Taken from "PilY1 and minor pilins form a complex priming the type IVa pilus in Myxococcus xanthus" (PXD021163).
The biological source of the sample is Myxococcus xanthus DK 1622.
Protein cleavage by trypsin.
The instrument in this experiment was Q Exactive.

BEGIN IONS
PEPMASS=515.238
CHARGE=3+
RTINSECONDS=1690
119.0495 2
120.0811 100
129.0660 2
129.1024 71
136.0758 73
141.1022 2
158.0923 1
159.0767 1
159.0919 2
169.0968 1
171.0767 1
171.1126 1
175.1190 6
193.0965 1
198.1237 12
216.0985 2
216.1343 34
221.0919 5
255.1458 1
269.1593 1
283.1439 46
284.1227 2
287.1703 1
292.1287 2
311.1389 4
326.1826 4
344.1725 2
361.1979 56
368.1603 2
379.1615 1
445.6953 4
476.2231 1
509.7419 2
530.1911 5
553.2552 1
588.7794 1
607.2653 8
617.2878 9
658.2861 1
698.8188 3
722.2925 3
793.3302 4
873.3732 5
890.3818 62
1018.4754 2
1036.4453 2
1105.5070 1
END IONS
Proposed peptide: FYGASKPADMDWR
Confidence: 99%
PTMs: none | Chemical formula: C70H98N18O20S | Share of listed intensity explained: 84% | Backbone bonds with an ion: 12 of 12 | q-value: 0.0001 | From protein: Lipoprotein (MXAN_6709, Q1CXP7) | Residues: 145-157 | Observed mass: 1542.692 Da | Stretches of unproven order: none
Identified fragments:
120.08 Imm-F
129.07 internal-GA
136.08 Imm-Y
141.10 internal-PA-CO
158.09 y1-NH3
159.08 internal-AS
159.09 Imm-W
169.10 internal-PA
175.12 y1
193.10 internal-YG-CO
198.12 internal-SK-H2O
216.10 internal-GAS
216.13 internal-SK
221.09 internal-YG
269.16 internal-ASK-H2O
283.14 a2
284.12 internal-PAD
287.17 internal-ASK
292.13 internal-YGA
311.14 b2
344.17 y2-NH3
361.20 y2
368.16 b3
379.16 internal-YGAS
445.70 y7^2
476.22 y3
509.74 y8^2
530.19 internal-PADMD
553.26 y9^2
588.78 y10^2
607.27 y4
617.29 y11^2
698.82 y12^2
722.29 y5
793.33 y6
890.38 y7
1018.48 y8
1105.51 y9